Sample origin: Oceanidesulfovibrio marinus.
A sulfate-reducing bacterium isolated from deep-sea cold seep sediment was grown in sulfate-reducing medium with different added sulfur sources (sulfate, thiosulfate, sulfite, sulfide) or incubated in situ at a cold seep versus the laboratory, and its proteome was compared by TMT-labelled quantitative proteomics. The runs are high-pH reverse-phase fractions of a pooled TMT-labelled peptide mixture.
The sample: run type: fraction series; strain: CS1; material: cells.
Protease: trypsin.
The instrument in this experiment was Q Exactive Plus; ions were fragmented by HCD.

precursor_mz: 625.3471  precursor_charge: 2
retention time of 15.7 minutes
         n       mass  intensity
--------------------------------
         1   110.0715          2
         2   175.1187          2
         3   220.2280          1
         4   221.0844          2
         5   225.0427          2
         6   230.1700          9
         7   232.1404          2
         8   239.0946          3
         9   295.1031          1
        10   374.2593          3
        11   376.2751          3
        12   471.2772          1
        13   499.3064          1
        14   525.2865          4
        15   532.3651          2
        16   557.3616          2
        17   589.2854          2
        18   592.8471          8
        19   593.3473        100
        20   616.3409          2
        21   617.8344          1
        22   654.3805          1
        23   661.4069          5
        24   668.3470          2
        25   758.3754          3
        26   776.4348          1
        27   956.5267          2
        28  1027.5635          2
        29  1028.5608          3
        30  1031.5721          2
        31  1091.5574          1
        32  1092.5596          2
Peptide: [TMT6plex]-PM[Oxidation]DEGVK[TMT6plex]
Posterior probability: 0.80
Alternatives: none in contention
Assignments:
y1	376.2751
y3	532.3651
y4	661.4069
y5	776.4348
b3	589.2854
b3-CH4SO	525.2865
precursor-CH4SO++	593.3473
precursor-H2O++	616.3409
intact tag	230.1700